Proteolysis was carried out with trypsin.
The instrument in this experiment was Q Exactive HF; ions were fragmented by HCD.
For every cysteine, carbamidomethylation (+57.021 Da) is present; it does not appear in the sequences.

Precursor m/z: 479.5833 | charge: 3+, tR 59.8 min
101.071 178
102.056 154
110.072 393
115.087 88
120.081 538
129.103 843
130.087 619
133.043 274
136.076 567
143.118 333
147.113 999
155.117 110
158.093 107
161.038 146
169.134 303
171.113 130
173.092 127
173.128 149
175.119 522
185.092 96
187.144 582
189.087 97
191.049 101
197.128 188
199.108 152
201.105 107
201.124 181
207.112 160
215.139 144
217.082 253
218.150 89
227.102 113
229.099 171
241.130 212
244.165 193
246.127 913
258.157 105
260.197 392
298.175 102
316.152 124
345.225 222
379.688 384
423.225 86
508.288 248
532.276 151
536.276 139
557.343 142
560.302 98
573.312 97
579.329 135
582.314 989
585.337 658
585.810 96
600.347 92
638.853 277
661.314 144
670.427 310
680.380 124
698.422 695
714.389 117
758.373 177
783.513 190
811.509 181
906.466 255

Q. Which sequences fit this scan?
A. CITRPETAYGLR (firm)

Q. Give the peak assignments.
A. [(102.056, "imm. E"), (133.043, "a1"), (136.076, "imm. Y"), (158.093, "y1-NH3"), (175.119, "y1"), (246.127, "a2"), (345.225, "y3"), (508.288, "y4"), (573.312, "y10-H2O(2+)"), (579.329, "y5"), (582.314, "y10(2+)"), (638.853, "y11(2+)"), (680.380, "y6"), (906.466, "y8")]

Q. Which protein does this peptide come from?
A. Vitellogenin-3 (vit-3, Q9N4J2, Caenorhabditis elegans), residues 206 to 217; number of other genes with the same peptide: 2.